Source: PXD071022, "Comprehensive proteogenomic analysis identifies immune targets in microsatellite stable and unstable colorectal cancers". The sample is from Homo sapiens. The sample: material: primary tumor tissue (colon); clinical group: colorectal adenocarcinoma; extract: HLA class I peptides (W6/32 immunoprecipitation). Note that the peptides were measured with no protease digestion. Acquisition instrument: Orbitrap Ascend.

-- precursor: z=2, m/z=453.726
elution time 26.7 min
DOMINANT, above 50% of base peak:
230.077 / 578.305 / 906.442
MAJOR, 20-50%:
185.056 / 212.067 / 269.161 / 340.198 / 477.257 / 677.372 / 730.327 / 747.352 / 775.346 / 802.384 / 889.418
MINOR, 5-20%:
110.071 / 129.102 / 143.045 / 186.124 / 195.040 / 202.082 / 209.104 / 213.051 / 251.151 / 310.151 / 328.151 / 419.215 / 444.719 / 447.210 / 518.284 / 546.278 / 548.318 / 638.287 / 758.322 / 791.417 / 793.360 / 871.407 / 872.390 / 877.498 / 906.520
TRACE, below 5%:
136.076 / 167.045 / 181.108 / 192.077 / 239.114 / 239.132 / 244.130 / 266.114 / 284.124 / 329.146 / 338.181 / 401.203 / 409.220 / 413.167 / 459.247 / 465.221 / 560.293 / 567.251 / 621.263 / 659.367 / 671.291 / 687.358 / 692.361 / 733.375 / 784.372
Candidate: DNVTHAHL
Estimated confidence: 0.99
Other candidates: nothing close
Mods: none | Calculated monoisotopic mass: 905.4355 Da | Intensity explained: 68% | Bonds covered: 7 of 7 | Measured neutral mass: 905.437 Da | Residues whose order the peaks leave open: none
Fragment ions:
m/z 578.305: y5+
m/z 230.077: b2+
m/z 906.442: parent+
m/z 677.372: y6+
m/z 269.161: y2+
m/z 747.352: a7+
m/z 477.257: y4+
m/z 340.198: y3+
m/z 212.067: b2-H2O+
m/z 775.346: b7+
m/z 758.322: b7-NH3+
m/z 110.071: H immonium
m/z 213.051: b2-NH3+
m/z 209.104: internal HA
m/z 202.082: a2+
m/z 447.210: internal THAH
m/z 791.417: y7+
m/z 638.287: b6+
m/z 310.151: internal THA
m/z 251.151: y2-H2O+
m/z 444.719: parent-H2O++
m/z 413.167: b4-NH3+
m/z 409.220: internal VTHA
m/z 560.293: y5-H2O+
m/z 567.251: b5+
m/z 329.146: b3+
m/z 621.263: b6-NH3+
m/z 459.247: y4-H2O+
m/z 239.114: internal TH
m/z 659.367: y6-H2O+
m/z 181.108: internal HA-CO
m/z 338.181: internal VTH
m/z 239.132: y4++